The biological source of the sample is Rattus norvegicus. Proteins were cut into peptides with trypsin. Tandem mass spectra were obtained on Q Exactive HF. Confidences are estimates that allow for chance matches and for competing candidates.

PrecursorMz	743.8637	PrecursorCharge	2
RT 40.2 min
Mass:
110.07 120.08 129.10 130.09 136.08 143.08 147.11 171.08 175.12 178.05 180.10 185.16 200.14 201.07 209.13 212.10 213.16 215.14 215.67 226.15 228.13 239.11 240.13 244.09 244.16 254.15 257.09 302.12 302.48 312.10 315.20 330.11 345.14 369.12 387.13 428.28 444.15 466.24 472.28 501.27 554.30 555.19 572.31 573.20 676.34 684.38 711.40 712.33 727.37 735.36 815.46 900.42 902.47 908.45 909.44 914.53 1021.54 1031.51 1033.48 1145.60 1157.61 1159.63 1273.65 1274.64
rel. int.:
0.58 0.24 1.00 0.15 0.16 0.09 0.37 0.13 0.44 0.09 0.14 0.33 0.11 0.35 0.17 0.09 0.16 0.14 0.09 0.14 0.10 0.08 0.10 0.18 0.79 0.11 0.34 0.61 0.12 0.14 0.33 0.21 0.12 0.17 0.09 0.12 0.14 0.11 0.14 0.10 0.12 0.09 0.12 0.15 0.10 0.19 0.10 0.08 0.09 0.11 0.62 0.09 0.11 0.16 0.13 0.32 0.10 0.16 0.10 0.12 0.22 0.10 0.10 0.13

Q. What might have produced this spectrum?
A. C(+125.05)TGGEVGATSALAPK - 99%

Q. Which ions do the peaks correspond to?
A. [(129.10, "y1-H2O+"), (130.09, "y1-NH3+"), (147.11, "y1+"), (201.07, "a1+"), (226.15, "y2-H2O+"), (228.13, "int(VGA)"), (244.09, "int(GGE)"), (244.16, "y2+"), (302.12, "a2+"), (312.10, "b2-H2O+"), (315.20, "y3+"), (330.11, "b2+"), (345.14, "int(TGGE)"), (369.12, "b3-H2O+"), (387.13, "b3+"), (428.28, "y4+"), (444.15, "b4+"), (555.19, "b5-H2O+"), (573.20, "b5+"), (735.36, "parent-NH3++"), (815.46, "y9+"), (914.53, "y10+"), (1157.61, "y13+")]

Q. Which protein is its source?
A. Large ribosomal subunit protein uL11 (Rpl12, P23358), residues 17 to 31; it is shared, with other genes numbering 2.

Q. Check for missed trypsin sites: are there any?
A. None present.